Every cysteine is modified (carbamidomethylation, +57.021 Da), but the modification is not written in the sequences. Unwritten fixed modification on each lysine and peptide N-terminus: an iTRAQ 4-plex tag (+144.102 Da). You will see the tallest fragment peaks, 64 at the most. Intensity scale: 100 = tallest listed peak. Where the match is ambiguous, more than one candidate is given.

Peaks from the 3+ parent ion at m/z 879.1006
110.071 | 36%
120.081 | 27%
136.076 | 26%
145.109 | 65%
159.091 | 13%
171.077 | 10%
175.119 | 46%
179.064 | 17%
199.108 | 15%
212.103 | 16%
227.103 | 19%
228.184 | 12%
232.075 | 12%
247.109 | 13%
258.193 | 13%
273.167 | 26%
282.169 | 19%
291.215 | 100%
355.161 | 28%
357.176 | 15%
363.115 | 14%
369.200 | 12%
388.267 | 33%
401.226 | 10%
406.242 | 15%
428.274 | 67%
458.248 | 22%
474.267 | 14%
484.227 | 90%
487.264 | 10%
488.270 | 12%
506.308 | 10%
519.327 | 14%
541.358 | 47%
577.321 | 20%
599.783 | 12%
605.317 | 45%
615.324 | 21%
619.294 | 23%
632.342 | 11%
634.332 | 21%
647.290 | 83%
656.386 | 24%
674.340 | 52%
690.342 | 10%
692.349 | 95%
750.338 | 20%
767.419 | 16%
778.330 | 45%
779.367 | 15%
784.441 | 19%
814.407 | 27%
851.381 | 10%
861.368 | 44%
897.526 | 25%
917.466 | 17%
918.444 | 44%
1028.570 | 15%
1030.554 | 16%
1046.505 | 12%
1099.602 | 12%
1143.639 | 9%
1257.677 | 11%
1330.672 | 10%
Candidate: QQGFSPEQTSAACAMLQDLHK
Probability correct: 0.99
PTMs: only the fixed ones | Error: +1.0 ppm | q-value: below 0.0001 | Protein: Cilia- and flagella-associated protein 119 (Cfap119, Q6NZQ0) | Protein positions: 137-157 | Protein's organism: Mus musculus | Residues whose order the peaks leave open: P6-E7, T9-A11, A12-C13
Annotated peaks:
291.215: y1
692.349: b5
428.274: y2
145.109: intact tag
674.340: b5-H2O
541.358: y3
605.317: b4
918.444: b7
110.071: immonium H
355.161: int PEQ
120.081: immonium F
273.167: b1
897.526: y6
656.386: y4
458.248: b3
577.321: a4
227.103: int PE
784.441: y5
767.419: y5-NH3
357.176: int LQD
1028.570: y7
199.108: int PE-CO
363.115: int CAM
1099.602: y8
1046.505: b8
232.075: int AC
401.226: b2
1330.672: y10

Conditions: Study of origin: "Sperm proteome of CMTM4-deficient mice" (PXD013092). The sample derives from Mus musculus. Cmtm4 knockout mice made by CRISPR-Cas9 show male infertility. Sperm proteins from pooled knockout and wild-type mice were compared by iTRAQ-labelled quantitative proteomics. Recorded for this sample: material: sperm; itraq mix: Cmtm4 knockout and wild type. The digestion used trypsin. Analysis was carried out on Q Exactive.